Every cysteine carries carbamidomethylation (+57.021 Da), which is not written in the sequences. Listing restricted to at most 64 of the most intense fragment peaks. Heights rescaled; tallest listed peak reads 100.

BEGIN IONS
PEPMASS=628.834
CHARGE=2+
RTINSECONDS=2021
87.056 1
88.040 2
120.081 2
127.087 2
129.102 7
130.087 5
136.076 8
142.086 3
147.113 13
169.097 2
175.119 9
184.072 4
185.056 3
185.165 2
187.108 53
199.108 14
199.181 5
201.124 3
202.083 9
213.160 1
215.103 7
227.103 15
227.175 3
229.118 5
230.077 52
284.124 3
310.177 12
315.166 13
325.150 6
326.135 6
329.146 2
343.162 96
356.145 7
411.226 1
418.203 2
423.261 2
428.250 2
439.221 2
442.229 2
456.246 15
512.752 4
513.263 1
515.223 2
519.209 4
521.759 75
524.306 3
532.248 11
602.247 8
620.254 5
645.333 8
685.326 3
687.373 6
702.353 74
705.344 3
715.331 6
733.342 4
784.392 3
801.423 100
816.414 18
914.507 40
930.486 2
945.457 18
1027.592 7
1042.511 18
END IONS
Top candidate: NDLIVGINNER
How sure: firm
Elemental formula: C52H89N17O19
Monoisotopic mass: 1255.6521 Da
Matched intensity: 58%
Species: Photorhabdus laumondii
Observed mass: 1255.653 Da
Residues whose order the peaks leave open: N1-D2, N9-E10
Annotation: 87.06 a1, 88.04 imm(D), 175.12 y1, 185.17 internal IV-CO, 199.18 internal LI-CO, 201.12 internal DL-CO, 202.08 a2, 213.16 internal IV, 227.18 internal LI, 229.12 internal DL, 230.08 b2, 315.17 a3, 325.15 b3-H2O, 326.14 b3-NH3, 343.16 b3, 418.20 y3, 428.25 a4, 439.22 b4-NH3, 456.25 b4, 515.22 y4-NH3, 532.25 y4, 645.33 y5, 685.33 y6-NH3, 702.35 y6, 784.39 y7-NH3, 801.42 y7, 914.51 y8, 1027.59 y9
Likely interfering peptide: DVPEEYTIYK/2 at m/z 628.81, with 147.11 y1, 215.10 b2, 310.18 y2, 423.26 y3, 524.31 y4, 687.37 y5, 816.41 y6, 945.46 y7, 1042.51 y8

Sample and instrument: Biological source: Photorhabdus laumondii. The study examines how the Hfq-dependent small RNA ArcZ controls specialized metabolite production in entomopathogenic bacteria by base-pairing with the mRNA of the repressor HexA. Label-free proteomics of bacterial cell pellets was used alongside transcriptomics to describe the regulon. The digesting enzyme was trypsin. Instrument = Q Exactive.